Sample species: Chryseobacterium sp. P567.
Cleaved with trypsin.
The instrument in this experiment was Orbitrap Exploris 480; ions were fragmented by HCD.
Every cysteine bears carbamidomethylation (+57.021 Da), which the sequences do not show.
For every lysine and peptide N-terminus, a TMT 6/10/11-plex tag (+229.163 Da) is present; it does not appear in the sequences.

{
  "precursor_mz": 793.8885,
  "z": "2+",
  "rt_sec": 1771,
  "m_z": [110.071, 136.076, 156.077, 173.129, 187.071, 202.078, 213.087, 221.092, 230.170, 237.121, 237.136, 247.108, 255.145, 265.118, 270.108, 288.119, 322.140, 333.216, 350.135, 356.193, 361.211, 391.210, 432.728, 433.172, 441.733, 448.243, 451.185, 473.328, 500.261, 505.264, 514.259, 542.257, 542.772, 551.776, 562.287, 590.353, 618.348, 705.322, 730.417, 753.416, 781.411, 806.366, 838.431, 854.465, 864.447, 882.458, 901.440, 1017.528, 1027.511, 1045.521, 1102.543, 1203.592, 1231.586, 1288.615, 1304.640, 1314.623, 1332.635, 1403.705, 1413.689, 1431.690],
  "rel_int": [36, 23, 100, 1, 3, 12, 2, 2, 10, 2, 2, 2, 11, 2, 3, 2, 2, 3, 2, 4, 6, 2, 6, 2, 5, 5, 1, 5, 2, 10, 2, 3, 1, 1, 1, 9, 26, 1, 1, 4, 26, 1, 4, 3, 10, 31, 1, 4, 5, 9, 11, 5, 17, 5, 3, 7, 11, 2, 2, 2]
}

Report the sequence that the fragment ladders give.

Given a precursor m/z of 793.8885 and a charge of 2+, the neutral mass equals 1585.762 Da.

The y-ion series, read from the C-terminus, with a start of 19.018 (water plus a proton):
y1 156.077: +137.059 = H
y2 255.145: +99.068 = V
y3 356.193: +101.048 = T
y? 542.257: +186.064 = maybe W, or A + D, or E + G; order not shown
y? 705.322: +163.065 = Y
y? 806.366: +101.044 = T
From the last y ion to the whole peptide (MH+): 780.40 = a gap (residues unknown)

Stepping through the b ions from the N-terminus, beginning from a proton (1.007):
b1 361.211: +360.204 = M with the terminal +229.16
b2 448.243: +87.032 = S
b3 505.264: +57.021 = G
b4 618.348: +113.084 = L/I
b5 781.411: +163.063 = Y
b6 882.458: +101.047 = T
b7 1045.521: +163.063 = Y
b8 1102.543: +57.022 = G
b9 1231.586: +129.043 = E
b10 1332.635: +101.049 = T
b11 1431.690: +99.055 = V
How far from the last b ion to MH+ minus water? 137.07 = H

The peptide in the match is MSGIYTYGETVH, at 1585.765 Da by calculation. Note that the steps do not separate L from I.

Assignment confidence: 0.99
Fragment matches:
m/z 156.077: y1
m/z 255.145: y2
m/z 356.193: y3
m/z 542.257: y5
m/z 705.322: y6
m/z 806.366: y7
m/z 361.211: b1
m/z 448.243: b2
m/z 505.264: b3
m/z 618.348: b4
m/z 781.411: b5
m/z 882.458: b6
m/z 1045.521: b7
m/z 1102.543: b8
m/z 1231.586: b9
m/z 1332.635: b10
m/z 1431.690: b11
m/z 237.136: y2-H2O
m/z 864.447: b6-H2O
m/z 1027.511: b7-H2O
m/z 1314.623: b10-H2O
m/z 1413.689: b11-H2O
m/z 333.216: a1
m/z 590.353: a4
m/z 753.416: a5
m/z 854.465: a6
m/z 1017.528: a7
m/z 1203.592: a9
m/z 1304.640: a10
m/z 1403.705: a11
m/z 187.071: int GE
m/z 221.092: int YG
m/z 237.121: int YT-CO
m/z 247.108: int YT-H2O
m/z 265.118: int YT
m/z 270.108: int GET-H2O
m/z 288.119: int GET
m/z 322.140: int TYG
m/z 350.135: int YGE
m/z 451.185: int TYGE
m/z 110.071: Imm-H
m/z 136.076: Imm-Y
m/z 230.170: intact tag